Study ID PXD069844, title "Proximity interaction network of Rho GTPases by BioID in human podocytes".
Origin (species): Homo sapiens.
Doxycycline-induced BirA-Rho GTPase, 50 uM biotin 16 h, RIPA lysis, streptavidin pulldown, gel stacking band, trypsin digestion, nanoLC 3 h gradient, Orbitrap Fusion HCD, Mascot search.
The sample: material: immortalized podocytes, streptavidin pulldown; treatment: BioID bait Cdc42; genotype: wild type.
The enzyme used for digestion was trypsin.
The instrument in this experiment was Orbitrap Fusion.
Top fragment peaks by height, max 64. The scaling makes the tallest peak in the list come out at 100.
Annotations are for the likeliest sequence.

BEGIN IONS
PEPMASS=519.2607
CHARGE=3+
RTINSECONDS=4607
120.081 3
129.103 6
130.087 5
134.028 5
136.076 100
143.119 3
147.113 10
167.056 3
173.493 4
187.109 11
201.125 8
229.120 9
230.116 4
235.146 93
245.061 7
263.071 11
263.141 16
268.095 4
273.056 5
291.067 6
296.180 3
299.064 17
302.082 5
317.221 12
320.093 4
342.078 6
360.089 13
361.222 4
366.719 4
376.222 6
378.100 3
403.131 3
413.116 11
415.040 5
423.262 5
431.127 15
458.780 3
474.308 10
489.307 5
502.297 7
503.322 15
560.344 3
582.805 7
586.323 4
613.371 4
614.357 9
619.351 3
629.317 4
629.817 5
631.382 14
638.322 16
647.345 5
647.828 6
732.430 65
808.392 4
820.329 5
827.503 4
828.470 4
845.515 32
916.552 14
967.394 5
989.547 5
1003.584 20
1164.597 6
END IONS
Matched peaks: y1 147.113 | y3 317.221 | y4 503.322 | y5 631.382 | y6 732.430 | y6++ 366.719 | y7 845.515 | y7++ 423.262 | y8 916.552 | y8++ 458.780 | y9 1003.584 | y9++ 502.297 | y10 1164.597 | y10++ 582.805 | b2 263.141 | y1-H2O 129.103 | y1-NH3 130.087 | y5-NH3 614.357 | y7-H2O 827.503 | y11-H2O++ 638.322 | a2 235.146 | internal VE-CO 201.125 | internal VE 229.120 | internal TQ 230.116 | internal EC[+58.0055]-CO 263.071 | internal EC[+58.0055]-H2O 273.056 | internal EC[+58.0055] 291.067 | internal C[+58.0055]SA-H2O 302.082 | internal C[+58.0055]SA 320.093 | internal EC[+58.0055]S-H2O 360.089 | internal EC[+58.0055]S 378.100 | imm(Y) 136.076
Sequence: YVEC[+58.0055]SALTQK[+58.0055]GLK [75%]
Neutral mass: 1554.760 Da